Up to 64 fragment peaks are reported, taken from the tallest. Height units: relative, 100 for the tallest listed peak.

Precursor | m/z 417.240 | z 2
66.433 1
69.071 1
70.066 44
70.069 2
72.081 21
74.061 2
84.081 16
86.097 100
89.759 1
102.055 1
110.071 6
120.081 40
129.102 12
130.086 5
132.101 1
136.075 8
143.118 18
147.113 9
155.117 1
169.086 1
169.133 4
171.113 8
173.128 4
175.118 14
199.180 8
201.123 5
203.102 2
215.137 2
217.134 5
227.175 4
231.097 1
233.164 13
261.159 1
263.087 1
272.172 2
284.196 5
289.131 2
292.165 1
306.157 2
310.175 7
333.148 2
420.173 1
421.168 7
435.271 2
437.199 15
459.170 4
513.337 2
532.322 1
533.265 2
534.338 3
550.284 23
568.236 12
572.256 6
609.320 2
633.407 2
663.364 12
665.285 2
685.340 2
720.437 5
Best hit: GLILMMR - 99%
Molecular formula: C36H68N10O8S2
Source protein: Ataxin-10 homolog (CTR86, P25355)
Protein positions: 91-97
Matched peaks:
ion	m/z
imm. L/I	86.097
a2+	143.118
b2+	171.113
y1+	175.118
internal LI-CO	199.180
internal LI	227.175
internal MM	263.087
b3+	284.196
y2-NH3+	289.131
y2+	306.157
y3-NH3+	420.173
y3+	437.199
y4-NH3+	533.265
y4+	550.284
y5+	663.364

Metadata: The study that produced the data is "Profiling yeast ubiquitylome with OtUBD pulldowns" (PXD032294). Source organism: Saccharomyces cerevisiae. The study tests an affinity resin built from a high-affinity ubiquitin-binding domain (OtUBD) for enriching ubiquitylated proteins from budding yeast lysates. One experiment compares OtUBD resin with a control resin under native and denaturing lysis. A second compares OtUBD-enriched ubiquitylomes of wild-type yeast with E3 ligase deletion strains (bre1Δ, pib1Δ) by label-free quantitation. Conditions of this sample: material: whole cell lysate, affinity pulldown eluate; medium: YPD; time: mid-exponential phase. Cleavage enzyme: trypsin. Instrument for these spectra: Q Exactive.